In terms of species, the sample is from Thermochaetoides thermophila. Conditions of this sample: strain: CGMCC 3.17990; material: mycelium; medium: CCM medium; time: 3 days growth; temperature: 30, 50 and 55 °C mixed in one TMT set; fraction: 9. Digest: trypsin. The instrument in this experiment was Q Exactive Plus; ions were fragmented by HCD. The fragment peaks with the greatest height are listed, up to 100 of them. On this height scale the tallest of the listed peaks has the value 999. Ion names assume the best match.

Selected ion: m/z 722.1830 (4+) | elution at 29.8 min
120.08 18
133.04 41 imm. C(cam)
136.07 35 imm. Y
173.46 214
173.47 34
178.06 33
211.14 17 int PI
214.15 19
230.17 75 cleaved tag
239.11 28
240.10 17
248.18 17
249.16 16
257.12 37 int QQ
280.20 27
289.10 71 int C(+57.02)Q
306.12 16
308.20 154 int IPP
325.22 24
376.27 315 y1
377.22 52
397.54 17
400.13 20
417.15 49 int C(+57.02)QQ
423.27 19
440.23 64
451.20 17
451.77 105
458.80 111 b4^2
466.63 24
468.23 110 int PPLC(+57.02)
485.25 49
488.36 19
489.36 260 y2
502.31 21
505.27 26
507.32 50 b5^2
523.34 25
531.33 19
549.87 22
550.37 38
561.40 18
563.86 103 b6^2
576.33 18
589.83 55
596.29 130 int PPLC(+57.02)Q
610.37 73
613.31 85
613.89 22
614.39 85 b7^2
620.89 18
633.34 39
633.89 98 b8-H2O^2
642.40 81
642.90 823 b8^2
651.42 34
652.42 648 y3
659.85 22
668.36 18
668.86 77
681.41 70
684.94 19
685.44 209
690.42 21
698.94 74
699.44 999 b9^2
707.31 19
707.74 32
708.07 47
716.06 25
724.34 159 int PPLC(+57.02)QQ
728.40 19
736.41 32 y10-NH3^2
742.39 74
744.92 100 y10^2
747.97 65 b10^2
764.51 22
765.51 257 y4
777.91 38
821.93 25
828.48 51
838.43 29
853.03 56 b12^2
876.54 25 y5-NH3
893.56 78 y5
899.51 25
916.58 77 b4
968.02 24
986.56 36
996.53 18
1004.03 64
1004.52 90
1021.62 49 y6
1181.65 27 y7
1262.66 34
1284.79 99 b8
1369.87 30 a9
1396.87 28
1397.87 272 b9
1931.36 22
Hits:
1. (+229.16)-SK(+229.16)LEPITGIPPLC(+57.02)QQIYLK(+229.16)	0.99
Matched intensity: 67%; Neutral mass: 2884.703 Da